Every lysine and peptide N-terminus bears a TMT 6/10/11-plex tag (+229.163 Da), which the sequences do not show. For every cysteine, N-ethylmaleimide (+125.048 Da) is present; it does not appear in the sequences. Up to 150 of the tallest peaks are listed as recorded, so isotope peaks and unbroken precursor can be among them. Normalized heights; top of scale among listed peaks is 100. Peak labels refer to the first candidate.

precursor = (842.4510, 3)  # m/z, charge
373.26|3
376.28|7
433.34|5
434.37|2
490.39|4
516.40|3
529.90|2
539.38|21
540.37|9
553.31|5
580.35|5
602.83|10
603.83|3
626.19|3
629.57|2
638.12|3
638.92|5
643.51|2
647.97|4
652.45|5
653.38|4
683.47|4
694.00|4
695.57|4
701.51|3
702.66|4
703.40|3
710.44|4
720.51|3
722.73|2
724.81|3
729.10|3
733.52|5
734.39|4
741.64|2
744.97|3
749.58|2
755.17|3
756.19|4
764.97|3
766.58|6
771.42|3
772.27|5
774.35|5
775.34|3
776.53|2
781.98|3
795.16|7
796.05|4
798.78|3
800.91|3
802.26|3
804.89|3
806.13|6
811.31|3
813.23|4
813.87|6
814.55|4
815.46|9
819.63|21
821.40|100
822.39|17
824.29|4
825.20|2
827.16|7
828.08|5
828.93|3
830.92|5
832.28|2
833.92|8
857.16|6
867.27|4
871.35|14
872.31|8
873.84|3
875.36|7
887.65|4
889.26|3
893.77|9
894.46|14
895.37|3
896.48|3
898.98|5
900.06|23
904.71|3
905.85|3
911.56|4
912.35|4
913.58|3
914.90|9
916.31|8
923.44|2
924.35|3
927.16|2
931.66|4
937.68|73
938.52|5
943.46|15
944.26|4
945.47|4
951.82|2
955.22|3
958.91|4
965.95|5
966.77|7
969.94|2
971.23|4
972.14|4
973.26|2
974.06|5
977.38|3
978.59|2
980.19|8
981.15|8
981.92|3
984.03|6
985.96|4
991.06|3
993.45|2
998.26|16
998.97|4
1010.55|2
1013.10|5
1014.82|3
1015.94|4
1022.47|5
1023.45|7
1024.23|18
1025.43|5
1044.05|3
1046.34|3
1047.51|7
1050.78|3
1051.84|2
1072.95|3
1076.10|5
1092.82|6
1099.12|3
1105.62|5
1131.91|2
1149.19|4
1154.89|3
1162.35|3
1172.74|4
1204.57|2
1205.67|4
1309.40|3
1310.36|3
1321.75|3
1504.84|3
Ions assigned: 376.28 (y1 +K), 433.34 (y2 +G), 580.35 (y3 +M[+15.9949]), 774.35 (y5 +GH), 875.36 (y6 +T), 1022.47 (y7 +F), 1321.75 (y10 +AEV), 490.39 (b2 +FL), 1105.62 (b7), 1204.57 (b8 +V), 602.83 (b8++)
Possible peptides:
* FLS[+27.9949]QPFQVAEVFTGHM[+15.9949]GK | 0.40
Precursor neutral mass: 2524.331 Da

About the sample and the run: This sample is of Mus musculus origin. Cleaved with trypsin. MS/MS on LTQ Orbitrap Velos, fragmentation by CID. MS2 resolution: low (0.5 m/z tolerance).